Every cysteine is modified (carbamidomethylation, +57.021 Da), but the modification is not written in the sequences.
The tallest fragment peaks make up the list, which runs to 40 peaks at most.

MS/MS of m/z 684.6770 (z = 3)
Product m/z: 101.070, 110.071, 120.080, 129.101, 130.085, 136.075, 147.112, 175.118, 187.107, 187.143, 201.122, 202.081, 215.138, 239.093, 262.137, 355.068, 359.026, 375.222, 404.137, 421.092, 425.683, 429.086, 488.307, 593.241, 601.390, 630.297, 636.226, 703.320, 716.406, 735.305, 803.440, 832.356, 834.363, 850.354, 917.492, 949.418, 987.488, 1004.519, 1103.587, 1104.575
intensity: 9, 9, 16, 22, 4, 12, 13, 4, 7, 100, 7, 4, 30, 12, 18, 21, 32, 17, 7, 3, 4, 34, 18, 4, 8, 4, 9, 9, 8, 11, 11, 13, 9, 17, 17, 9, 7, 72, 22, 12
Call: TITSGEGGM[Oxidation]VVSNSDIIIDK
Estimated confidence: 0.99
PTMs: oxidation on M9 | Monoisotopic mass: 2051.0093 Da | Precursor error: -0.0 ppm | From protein: GDP-perosamine synthase (rfbE, Q06953) | Position in protein: 182-201 | Precursor neutral mass: 2051.009 Da
Interpreted peaks: y1 +K at 147.11 | y2 +D at 262.14 | y3 +I at 375.22 | y4 +I at 488.31 | y5 +I at 601.39 | y6 +D at 716.41 | y7 +S at 803.44 | y8 +N at 917.49 | y9 +S at 1004.52 | y10 +V at 1103.59 | b2 +TI at 215.14 | b8 at 703.32 | b9 +M[Oxidation] at 850.35 | b10 +V at 949.42 | y1-H2O at 129.10 | y1-NH3 at 130.09 | y9-NH3 at 987.49 | b9-H2O at 832.36 | a2 at 187.14 | int. VS at 187.11 | int. SN at 202.08 | int. SNSD at 404.14

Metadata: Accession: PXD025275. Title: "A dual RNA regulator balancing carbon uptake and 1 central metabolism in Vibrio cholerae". Sampled organism(s): Vibrio cholerae O1 biovar El Tor str. N16961. The sample: material: cell lysate immunoprecipitate; genotype: wild type with SPA-tagged vcdP over-expression plasmid; treatment: anti-FLAG pull-down; medium: LB; time: mid-log phase. The digest was prepared with trypsin. Instrument: Q Exactive Plus (fragmentation by HCD).